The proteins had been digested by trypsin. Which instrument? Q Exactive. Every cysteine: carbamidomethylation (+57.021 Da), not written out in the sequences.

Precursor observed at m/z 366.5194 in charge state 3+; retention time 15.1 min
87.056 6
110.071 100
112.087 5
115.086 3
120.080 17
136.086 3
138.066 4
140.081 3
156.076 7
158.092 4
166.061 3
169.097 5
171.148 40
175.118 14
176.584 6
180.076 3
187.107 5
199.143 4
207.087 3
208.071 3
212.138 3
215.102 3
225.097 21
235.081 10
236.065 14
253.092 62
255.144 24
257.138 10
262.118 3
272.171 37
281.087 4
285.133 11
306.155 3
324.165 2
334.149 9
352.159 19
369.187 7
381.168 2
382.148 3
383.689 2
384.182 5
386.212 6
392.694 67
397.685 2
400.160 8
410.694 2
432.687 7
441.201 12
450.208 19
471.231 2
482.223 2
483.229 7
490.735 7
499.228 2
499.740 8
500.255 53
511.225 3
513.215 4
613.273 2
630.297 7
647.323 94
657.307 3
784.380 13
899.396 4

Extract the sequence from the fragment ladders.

Precursor record: m/z 366.5194 | charge 3+ | neutral mass 1096.536 Da.

In the y series, reading runs from the C-terminus and begins at water plus a proton (19.018):
y1 175.118: +156.100 = R
y2 272.171: +97.053 = P
y3 386.212: +114.041 = N
y4 500.255: +114.043 = N
y5 647.323: +147.068 = F
y6 784.380: +137.057 = H
Delta mass, final y ion to intact peptide (MH+): 313.16 = an unresolved gap

Together the steps give <gap 313.16>HFNNPR, with each open stretch written as its mass.

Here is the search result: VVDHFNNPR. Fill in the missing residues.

The gap of 313.16 is VVD, calculated 313.164.
Whole peptide: calculated 1096.541 Da, measured 1096.536.

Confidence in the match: 99%
Fragment annotation: 87.056: immonium N, 110.071: immonium H, 112.087: immonium R-NH3, 120.080: immonium F, 158.092: y1-NH3, 171.148: a2, 175.118: y1, 187.107: internal VD-CO, 199.143: b2, 215.102: internal VD, 225.097: internal DH-CO, 253.092: internal DH, 255.144: y2-NH3, 257.138: internal HF-CO, 262.118: internal FN, 272.171: y2, 285.133: internal HF, 324.165: y5++, 352.159: internal VDH, 369.187: y3-NH3, 384.182: y6-NH3++, 386.212: y3, 392.694: y6++, 400.160: internal DHF, 441.201: y7-H2O++, 450.208: y7++, 483.229: y4-NH3, 490.735: y8-H2O++, 499.228: internal VDHF, 499.740: y8++, 500.255: y4, 513.215: internal HFNN, 630.297: y5-NH3, 647.323: y5, 784.380: y6